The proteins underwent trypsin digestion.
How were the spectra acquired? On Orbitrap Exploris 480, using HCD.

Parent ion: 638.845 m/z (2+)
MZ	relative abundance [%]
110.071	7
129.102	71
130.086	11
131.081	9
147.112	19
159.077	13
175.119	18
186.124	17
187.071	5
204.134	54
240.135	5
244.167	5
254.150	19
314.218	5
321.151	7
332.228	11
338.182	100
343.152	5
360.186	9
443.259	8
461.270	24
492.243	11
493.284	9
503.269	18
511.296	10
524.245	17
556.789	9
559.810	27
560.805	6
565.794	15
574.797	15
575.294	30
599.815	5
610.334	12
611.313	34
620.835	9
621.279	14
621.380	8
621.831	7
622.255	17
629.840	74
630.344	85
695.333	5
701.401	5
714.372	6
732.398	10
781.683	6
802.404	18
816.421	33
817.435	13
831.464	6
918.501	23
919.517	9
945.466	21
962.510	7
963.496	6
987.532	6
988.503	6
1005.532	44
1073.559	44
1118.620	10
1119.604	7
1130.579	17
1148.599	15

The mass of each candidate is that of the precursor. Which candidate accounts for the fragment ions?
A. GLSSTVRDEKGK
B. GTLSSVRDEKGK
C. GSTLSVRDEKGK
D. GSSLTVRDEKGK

Answer: B
Matched b and y ions by option: 13 for A, 19 for B, 14 for C and 13 for D.

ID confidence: 99%
Explained peaks:
y1-H2O: 129.102
y1-NH3: 130.086
a2: 131.081
y1: 147.112
b2: 159.077
y2-H2O: 186.124
y2: 204.134
a3: 244.167
b3-H2O: 254.150
y3-H2O: 314.218
y3: 332.228
y4-H2O: 443.259
y4: 461.270
y9(2+): 503.269
b11-H2O(2+): 556.789
y10(2+): 559.810
b11(2+): 565.794
y11(2+): 610.334
prec-H2O(2+): 629.840
prec-H2O(2+) isotope: 630.344
b7: 701.401
y6: 732.398
b8: 816.421
y7: 831.464
y8: 918.501
b9: 945.466
y9-H2O: 987.532
y9-NH3: 988.503
y9: 1005.532
b10: 1073.559
y10: 1118.620
b11: 1130.579